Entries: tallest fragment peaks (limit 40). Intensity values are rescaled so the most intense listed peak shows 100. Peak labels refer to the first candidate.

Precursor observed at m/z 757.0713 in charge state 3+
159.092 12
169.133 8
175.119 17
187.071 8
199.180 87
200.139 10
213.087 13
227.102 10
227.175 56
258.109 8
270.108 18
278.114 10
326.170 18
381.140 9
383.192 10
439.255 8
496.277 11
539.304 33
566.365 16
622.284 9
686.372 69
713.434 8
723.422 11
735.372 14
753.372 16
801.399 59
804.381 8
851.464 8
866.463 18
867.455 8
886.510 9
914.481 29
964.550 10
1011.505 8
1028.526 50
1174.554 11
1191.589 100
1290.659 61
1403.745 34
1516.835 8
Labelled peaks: y10 1191.589, a2 199.180, y6 686.372, y11 1290.659, y7 801.399, b2 227.175, y9 1028.526, y12 1403.745, y5 539.304, y8 914.481, b9 866.463, GPD internal 270.108, PDL internal 326.170, y1 175.119, b8 753.372, b8-H2O 735.372, PD internal 213.087, y10-NH3 1174.554, YN internal 278.114, GPDL internal 383.192, AGE internal 258.109, y9-NH3 1011.505, PDLL internal 439.255, GE internal 187.071, y13 1516.835
Peptide matches:
1) LLAGEGPDLLVYNLDFGGHLR, probability 99%
Modified residues: none | Monoisotopic mass: 2268.1903 Da | Precursor error: +0.8 ppm | Matched intensity: 84% | Bonds covered: 11 of 20 | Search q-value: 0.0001 | Source protein: tRNA (34-2'-O)-methyltransferase regulator WDR6 (Wdr6, Q5XFW6) | Protein's organism: Rattus norvegicus | Observed mass: 2268.192 Da | Stretches of unproven order: A3-D8, G17-L20

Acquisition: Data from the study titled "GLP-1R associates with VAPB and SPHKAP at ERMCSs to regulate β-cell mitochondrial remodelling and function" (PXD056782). The specimen is from Rattus norvegicus. The study asks how the activated GLP-1 receptor in pancreatic beta cells links to mitochondrial remodelling. Anti-FLAG co-immunoprecipitates from rat INS-1 832/3 cells stably expressing SNAP/FLAG-tagged human GLP-1R were analysed by label-free LC-MS/MS to define receptor interactors under vehicle versus brief agonist stimulation. The sample: material: beta cell line (insulinoma cells); extract: anti-FLAG co-immunoprecipitate, on-bead tryptic digest. The proteins had been digested by trypsin. Measured on Q Exactive (HCD).